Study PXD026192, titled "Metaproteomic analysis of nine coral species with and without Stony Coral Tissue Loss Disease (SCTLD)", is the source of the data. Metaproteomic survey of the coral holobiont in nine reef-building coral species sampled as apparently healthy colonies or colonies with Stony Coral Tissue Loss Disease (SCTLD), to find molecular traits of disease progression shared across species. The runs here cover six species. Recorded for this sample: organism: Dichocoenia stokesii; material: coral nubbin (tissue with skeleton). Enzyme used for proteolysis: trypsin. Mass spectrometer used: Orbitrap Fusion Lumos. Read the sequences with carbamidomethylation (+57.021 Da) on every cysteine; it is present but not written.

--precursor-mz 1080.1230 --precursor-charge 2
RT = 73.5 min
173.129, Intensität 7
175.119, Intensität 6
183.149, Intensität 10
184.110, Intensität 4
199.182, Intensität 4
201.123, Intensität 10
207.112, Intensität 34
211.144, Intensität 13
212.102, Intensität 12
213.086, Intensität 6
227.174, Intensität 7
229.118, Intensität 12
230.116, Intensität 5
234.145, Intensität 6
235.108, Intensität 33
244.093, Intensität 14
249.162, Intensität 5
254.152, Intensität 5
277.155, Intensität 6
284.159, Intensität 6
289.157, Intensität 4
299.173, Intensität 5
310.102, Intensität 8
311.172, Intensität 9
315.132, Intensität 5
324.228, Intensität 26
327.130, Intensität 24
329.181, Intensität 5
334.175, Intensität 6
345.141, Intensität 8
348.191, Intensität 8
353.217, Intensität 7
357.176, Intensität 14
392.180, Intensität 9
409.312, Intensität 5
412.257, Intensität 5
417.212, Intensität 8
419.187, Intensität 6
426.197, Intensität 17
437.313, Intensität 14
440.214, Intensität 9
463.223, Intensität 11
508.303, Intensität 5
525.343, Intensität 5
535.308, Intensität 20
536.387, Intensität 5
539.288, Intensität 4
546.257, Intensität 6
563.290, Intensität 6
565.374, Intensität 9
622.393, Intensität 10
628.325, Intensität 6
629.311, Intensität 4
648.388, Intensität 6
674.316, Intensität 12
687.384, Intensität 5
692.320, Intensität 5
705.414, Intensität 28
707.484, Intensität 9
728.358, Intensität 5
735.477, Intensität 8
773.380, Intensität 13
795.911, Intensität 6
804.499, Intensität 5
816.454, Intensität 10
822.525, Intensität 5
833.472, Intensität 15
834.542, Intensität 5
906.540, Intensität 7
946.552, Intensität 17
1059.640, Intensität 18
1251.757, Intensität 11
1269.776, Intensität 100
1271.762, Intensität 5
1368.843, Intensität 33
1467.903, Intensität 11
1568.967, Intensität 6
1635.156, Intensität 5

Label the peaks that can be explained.
234.145 [y2 +SK], 535.308 [y5 +STL], 648.388 [y6 +L], 705.414 [y7 +G], 833.472 [y8 +Q], 946.552 [y9 +L], 1059.640 [y10 +L], 1269.776 [y12 +PI], 1368.843 [y13 +V], 1467.903 [y14 +V], 1568.967 [y15 +T], 906.540 [y17++ +DQ], 235.108 [b2 +AY], 348.191 [b3 +L], 463.223 [b4 +D], 692.320 [b6 +QT], 816.454 [y8-NH3], 1251.757 [y12-H2O], 674.316 [b6-H2O], 773.380 [b7-H2O], 207.112 [a2], 173.129 [int. TV-CO], 183.149 [int. PI-CO], 199.182 [int. IL-CO], 201.123 [int. TV], 211.144 [int. PI], 212.102 [int. QT-H2O], 227.174 [int. IL], 229.118 [int. LD], 230.116 [int. QT], 244.093 [int. DQ], 249.162 [int. YL-CO], 277.155 [int. YL], 299.173 [int. LQG], 311.172 [int. QTV-H2O], 324.228 [int. PIL], 327.130 [int. DQT-H2O], 329.181 [int. QTV], 345.141 [int. DQT], 357.176 [int. LDQ], 392.180 [int. YLD], 412.257 [int. LLQG], 437.313 [int. PILL], 565.374 [int. PILLQ], 622.393 [int. PILLQG]

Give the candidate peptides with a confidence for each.
  AYLDQTVVPILLQGLSTLSK, probability 0.99

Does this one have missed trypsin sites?
Zero.

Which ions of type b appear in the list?
b2, b3, b4 and b6.